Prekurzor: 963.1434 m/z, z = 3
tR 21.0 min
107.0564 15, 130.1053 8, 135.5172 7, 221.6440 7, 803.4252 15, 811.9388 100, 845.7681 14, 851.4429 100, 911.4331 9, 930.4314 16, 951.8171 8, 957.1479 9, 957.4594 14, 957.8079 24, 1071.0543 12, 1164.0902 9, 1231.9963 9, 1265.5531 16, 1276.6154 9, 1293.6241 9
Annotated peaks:
- 811.9388: y13++
- 1071.0543: y18++
- 1164.0902: y20++ +GE
- 1265.5531: b12
- 803.4252: y13-NH3++
- 957.1479: precursor-H2O+++
- 957.4594: precursor-NH3+++
Candidates, best first:
#1 GYDPKGEFQGADPEQEREPLREALR 60%
Observed mass: 2886.408 Da

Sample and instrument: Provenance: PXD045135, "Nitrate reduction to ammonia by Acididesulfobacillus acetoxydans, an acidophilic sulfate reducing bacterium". The material is from Acididesulfobacillus acetoxydans. Sample conditions: strain: DSM 29876; material: cells; medium: anoxic basal medium with glycerol and yeast extract; time: mid-exponential phase; treatment: sulfate as electron acceptor (20 mM sulfate). The enzyme used for digestion was trypsin. Spectra were recorded on Orbitrap Exploris 480 using HCD fragmentation.